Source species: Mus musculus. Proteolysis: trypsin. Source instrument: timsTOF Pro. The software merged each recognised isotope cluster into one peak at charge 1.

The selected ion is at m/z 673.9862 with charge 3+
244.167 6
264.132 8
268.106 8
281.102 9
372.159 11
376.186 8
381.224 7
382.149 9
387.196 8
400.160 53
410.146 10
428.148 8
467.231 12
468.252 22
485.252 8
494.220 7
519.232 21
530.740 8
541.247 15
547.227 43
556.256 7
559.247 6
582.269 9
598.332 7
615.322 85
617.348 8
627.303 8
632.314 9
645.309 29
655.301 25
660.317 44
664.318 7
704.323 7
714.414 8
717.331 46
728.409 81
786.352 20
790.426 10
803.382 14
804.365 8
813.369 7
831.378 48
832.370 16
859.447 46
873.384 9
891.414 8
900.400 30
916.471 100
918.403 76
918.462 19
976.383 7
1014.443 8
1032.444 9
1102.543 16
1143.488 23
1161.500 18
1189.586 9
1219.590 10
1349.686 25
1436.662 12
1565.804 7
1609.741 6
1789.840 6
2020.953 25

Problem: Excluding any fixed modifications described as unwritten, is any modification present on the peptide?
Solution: None.

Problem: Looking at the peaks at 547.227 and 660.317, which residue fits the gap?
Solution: The gap is 113.090, which matches leucine or isoleucine (L/I), residue mass 113.084.

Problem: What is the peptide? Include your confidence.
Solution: FHDFLGNSWGMLFSHPK
How sure: very high

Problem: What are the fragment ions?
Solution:
- 244.167: y2
- 372.159: a3
- 376.186: int DFL
- 381.224: y3
- 382.149: b3-H2O
- 400.160: b3
- 468.252: y4
- 485.252: int LFSH
- 519.232: a4
- 547.227: b4
- 615.322: y5
- 632.314: a5
- 660.317: b5
- 717.331: b6
- 728.409: y6
- 803.382: a7
- 813.369: b7-H2O
- 831.378: b7
- 859.447: y7
- 900.400: b8-H2O
- 916.471: y8
- 918.403: b8
- 1102.543: y9
- 1143.488: b10-H2O
- 1161.500: b10
- 1189.586: y10

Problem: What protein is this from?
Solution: Peroxiredoxin-6 (Prdx6b, Q8BG37), residues 25 to 41.

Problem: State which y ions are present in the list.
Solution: y2, y3, y4, y5, y6, y7, y8, y9 and y10.

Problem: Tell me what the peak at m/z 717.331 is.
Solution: m/z 717.331, ion b6, the first 6 residues (FHDFLG), charge 1+.

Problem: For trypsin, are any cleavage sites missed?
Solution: No, none.